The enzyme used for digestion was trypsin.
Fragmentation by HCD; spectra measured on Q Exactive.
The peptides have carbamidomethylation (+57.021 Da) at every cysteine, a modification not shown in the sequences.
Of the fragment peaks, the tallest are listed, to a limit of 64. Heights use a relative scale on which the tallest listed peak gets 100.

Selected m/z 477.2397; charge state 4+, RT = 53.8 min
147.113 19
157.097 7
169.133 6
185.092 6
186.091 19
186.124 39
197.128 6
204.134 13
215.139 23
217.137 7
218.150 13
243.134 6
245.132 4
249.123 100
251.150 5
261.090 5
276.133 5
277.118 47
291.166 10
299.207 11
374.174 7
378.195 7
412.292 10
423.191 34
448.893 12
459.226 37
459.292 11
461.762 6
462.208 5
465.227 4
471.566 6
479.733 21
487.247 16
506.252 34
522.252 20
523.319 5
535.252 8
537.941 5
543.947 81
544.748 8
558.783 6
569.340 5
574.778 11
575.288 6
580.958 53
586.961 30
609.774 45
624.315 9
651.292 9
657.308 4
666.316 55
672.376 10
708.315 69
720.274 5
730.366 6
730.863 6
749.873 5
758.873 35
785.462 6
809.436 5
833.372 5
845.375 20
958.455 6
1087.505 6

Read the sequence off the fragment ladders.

The 4+ precursor ion, m/z 477.2397, has neutral mass 1904.930 Da.

Here is the y series, read from the C-terminus and starting from water plus a proton (19.018):
y1 147.113: +128.095 = K
y2 204.134: +57.021 = G
y3 291.166: +87.032 = S
y4 378.195: +87.029 = S
y5 465.227: +87.032 = S
y6 522.252: +57.025 = G
y7 651.292: +129.040 = E
y8 708.315: +57.023 = G
y9 845.375: +137.060 = H
y10 958.455: +113.080 = L/I
y11 1087.505: +129.050 = E
Remaining mass between the last y ion and MH+: 818.43 = an open gap

From these steps alone: {818.43}ELHGEGSSSGK. I and L are not distinguished.

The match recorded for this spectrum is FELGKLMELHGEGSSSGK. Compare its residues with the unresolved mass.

Gap 818.43 -> FELGKLM (818.436)
Total: 1904.930 Da calculated, 1904.930 Da from the precursor.

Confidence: 99%
Marked peaks: 249.123 is a2, 543.947 is y16³⁺, 708.315 is y8, 666.316 is y13²⁺, 277.118 is b2, 609.774 is y12²⁺, 186.124 is y2-H2O, 758.873 is y15²⁺, 423.191 is y9²⁺, 506.252 is y15³⁺, 586.961 is y17³⁺, 215.139 is internal EL-CO, 479.733 is y10²⁺, 845.375 is y9, 522.252 is y6, 147.113 is y1, 487.247 is y14³⁺, 204.134 is y2, 299.207 is internal LGK, 291.166 is y3, 412.292 is internal LGKL, 651.292 is y7, 535.252 is y11-H2O²⁺, 217.137 is internal LM-CO, 378.195 is y4, 374.174 is internal LME, 243.134 is internal EL, 958.455 is y10, 1087.505 is y11, 730.863 is y14²⁺ 13C, 730.366 is y14²⁺, 261.090 is internal ME, 251.150 is internal LH, 749.873 is y15-H2O²⁺, 245.132 is internal LM, 465.227 is y5, 657.308 is y13-H2O²⁺